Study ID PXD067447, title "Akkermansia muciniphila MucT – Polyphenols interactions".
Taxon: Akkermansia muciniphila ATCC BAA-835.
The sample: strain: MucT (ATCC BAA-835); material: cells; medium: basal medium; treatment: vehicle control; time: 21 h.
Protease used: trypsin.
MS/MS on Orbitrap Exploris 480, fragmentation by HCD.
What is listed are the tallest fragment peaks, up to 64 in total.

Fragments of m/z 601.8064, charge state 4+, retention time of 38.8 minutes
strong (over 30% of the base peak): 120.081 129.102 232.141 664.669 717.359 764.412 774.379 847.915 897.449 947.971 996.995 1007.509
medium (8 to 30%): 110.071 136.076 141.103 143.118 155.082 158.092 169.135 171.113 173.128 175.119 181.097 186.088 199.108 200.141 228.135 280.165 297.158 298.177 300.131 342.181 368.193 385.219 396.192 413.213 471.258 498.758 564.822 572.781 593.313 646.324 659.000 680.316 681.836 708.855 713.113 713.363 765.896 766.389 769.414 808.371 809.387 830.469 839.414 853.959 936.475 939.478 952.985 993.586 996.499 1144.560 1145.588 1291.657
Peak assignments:
| m/z | ion |
|---|---|
| 110.07 | Imm-H |
| 120.08 | Imm-F |
| 143.12 | int GI-CO |
| 158.09 | y(1)-NH3 |
| 171.11 | int GI |
| 175.12 | y(1) |
| 181.10 | int PT-H2O |
| 186.09 | int NA |
| 199.11 | int PT |
| 200.14 | a(3) |
| 228.14 | b(3) |
| 232.14 | y(2) |
| 280.17 | int PTV-H2O |
| 298.18 | int PTV |
| 342.18 | b(4) |
| 385.22 | a(5) |
| 396.19 | b(5)-NH3 |
| 413.21 | b(5) |
| 572.78 | y(9) 2+ |
| 646.32 | y(10) 2+ |
| 664.67 | y(17) 3+ |
| 680.32 | y(5) |
| 681.84 | y(11) 2+ |
| 717.36 | y(12) 2+ |
| 774.38 | y(13) 2+ |
| 808.37 | y(6) |
| 847.92 | y(14) 2+ |
| 897.45 | y(15) 2+ |
| 936.48 | y(7) |
| 947.97 | y(16) 2+ |
| 996.50 | y(17) 2+ |
| 997.00 | y(17) 2+ iso1 |
| 1007.51 | y(8) |
| 1144.56 | y(9) |
| 1145.59 | y(20) 2+ |
Best hit: GGINAPTVFNAAFHAKQFWDGR (almost certain)
Mods: none
Monoisotopic mass: 2403.1872 Da
Mass error: +3.8 ppm
Cleavages seen: 18 of 21
Source protein: Cytochrome-c peroxidase (Amuc_1091, B2UR32)
Organism: Akkermansia muciniphila
Order not shown by the fragments: F18-D20